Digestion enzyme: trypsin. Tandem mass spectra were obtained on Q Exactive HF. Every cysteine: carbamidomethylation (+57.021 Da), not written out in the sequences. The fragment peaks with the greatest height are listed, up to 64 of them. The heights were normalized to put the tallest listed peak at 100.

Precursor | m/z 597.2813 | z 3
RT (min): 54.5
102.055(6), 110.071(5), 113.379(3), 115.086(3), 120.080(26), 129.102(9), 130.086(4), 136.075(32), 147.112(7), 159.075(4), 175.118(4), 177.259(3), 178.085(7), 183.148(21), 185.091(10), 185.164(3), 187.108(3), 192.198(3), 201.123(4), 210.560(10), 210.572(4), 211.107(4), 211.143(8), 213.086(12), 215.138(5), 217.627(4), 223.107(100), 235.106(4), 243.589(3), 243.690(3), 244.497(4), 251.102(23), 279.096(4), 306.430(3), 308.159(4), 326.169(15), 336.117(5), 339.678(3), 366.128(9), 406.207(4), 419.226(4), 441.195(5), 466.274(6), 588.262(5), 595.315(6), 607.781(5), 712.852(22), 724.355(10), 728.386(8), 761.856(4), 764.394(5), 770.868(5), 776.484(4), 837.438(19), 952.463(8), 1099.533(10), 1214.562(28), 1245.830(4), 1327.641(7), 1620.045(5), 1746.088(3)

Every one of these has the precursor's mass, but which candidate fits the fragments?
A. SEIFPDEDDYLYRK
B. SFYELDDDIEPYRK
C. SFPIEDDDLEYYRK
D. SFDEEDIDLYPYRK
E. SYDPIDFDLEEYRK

E = SYDPIDFDLEEYRK. Matched ions (b and y): 2 for A, 3 for B, 3 for C, 3 for D and 14 for E.

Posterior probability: 99%
Fragment matches: y1 +K (147.112); y3 +YR (466.274); y4 +E (595.315); y5 +E (724.355); y6 +L (837.438); y6++ (419.226); y7 +D (952.463); y8 +F (1099.533); y9 +D (1214.562); y9++ (607.781); y10 +I (1327.641); y11++ +P (712.852); b2 +SY (251.102); b3 +D (366.128); y1-H2O (129.102); y1-NH3 (130.086); y12-NH3++ (761.856); a2 (223.107); internal PI-CO (183.148); internal DP-CO (185.091); internal PI (211.143); internal DP (213.086); internal YD (279.096); internal DPI (326.169); internal DPID (441.195); internal PIDFD (588.262); imm(E) (102.055); imm(F) (120.080); imm(Y) (136.075)